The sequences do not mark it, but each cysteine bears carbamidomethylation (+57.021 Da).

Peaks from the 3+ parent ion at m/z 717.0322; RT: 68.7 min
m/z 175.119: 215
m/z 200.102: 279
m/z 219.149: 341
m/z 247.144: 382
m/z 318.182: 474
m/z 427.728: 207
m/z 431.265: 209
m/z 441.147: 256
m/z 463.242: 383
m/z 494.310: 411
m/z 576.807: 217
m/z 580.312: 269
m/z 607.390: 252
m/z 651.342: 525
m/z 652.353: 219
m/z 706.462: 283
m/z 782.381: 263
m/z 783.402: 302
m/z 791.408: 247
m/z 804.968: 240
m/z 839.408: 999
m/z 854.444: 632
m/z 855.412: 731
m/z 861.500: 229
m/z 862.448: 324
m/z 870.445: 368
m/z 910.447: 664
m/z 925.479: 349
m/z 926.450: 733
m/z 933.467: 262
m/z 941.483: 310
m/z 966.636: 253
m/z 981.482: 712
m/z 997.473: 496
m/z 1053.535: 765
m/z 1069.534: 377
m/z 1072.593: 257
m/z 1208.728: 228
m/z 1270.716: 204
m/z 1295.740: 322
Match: LPNLVDMAAQVAAGM[+15.9949]AYIER
Confidence: 90%
Other candidates: LPNLVDM[+15.9949]AAQVAAGMAYIER - 5%
Positional isomers that this scan does not fully resolve.
Modifications: oxidation on M15 | Monoisotopic mass: 2148.0707 Da | Precursor mass error: +1.9 ppm | Bond coverage: 10 of 19 | Protein match: Tyrosine-protein kinase Fyn (FYN, P06241) | Protein's organism: Homo sapiens | Order not fixed by the main ion series: L1-M7, G14-M15, Y17-E19
Peak annotations (top candidate):
y1: 175.119
int AAG: 200.102
y4: 580.312
y5: 651.342
b7: 783.402
y7-CH4SO: 791.408
b8: 854.444
y7: 855.412
b9: 925.479
y8: 926.450
y9: 997.473
b10: 1053.535

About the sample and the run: The sample derives from Homo sapiens. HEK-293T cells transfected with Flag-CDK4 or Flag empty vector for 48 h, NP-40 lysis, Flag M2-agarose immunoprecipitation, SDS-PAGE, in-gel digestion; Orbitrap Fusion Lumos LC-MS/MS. Proteins were proteolysed with trypsin. MS instrument: Orbitrap Fusion Lumos | fragmentation: HCD.